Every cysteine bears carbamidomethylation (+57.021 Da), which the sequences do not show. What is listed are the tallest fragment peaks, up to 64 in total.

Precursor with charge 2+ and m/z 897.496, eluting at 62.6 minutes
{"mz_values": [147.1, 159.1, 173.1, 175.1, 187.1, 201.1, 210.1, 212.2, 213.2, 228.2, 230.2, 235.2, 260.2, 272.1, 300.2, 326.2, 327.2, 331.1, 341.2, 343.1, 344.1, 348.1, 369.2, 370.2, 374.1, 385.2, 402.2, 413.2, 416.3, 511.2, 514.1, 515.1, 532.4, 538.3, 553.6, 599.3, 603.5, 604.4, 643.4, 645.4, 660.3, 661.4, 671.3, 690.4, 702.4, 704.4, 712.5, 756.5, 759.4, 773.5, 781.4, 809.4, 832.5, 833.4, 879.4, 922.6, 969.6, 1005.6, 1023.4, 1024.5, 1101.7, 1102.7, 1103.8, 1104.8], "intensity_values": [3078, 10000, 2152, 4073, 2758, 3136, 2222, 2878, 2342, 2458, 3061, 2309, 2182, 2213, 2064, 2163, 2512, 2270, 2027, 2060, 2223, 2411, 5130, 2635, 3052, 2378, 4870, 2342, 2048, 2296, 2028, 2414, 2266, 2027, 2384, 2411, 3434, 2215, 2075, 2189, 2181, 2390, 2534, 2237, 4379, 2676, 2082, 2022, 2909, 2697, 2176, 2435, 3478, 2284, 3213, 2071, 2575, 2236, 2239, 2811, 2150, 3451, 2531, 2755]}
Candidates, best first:
1. EAVDALLLHPNDIVFK - moderate, 75%
2. AEFALLVKEEAYVRR - very low, 10%
Ions assigned (best match): y1 147.1; a2 173.1; b2 201.1; a3 272.1; b3 300.2; b6 599.3; y12^2 690.4; b7 712.5; y7 832.5; y7 M+1 833.4; y8 969.6

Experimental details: The sample comes from Trypanosoma brucei. Experimental condition: strain: procyclic form 29-13; material: mitochondrial extract; extract: streptavidin pulldown of biotinylated proteins; genotype: RESC6-TurboID, RESC14 RNAi. The peptides result from digestion with trypsin. Which instrument and fragmentation? Orbitrap Fusion Lumos and HCD. Low-resolution MS/MS; allow 0.5 m/z on fragment masses.